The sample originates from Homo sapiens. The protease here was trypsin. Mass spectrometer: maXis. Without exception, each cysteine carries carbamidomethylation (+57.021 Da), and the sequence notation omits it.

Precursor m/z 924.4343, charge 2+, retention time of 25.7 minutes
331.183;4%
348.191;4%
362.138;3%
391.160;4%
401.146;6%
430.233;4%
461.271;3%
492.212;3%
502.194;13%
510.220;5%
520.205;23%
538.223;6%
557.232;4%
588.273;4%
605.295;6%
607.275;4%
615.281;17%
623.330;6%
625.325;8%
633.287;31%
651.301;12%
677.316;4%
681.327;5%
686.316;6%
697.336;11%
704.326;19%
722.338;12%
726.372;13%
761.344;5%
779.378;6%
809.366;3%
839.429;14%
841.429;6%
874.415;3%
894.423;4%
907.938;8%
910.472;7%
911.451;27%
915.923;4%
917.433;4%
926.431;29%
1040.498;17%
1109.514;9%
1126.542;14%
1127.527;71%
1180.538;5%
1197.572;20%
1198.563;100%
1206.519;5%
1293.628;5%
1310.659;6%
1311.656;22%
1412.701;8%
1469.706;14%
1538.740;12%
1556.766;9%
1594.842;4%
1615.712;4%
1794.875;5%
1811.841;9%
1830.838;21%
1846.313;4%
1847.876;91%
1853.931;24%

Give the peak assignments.
y3 348.19
y4 461.27
y7 839.43
y8 910.47
y10 1126.54
y11 1197.57
y12 1310.66
b5 538.22
b6 651.30
b7 722.34
b8 809.37
y10-NH3 1109.51
y11-NH3 1180.54
y12-NH3 1293.63
y15-NH3 1538.74
b3-H2O 362.14
b5-H2O 520.21
b6-H2O 633.29
b7-H2O 704.33
b12-H2O 1206.52
a5 510.22
precursor-NH3(2+) 915.92
precursor 1847.88

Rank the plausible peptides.
EYSGTIASEANTYLNSK
Estimated probability: 0.99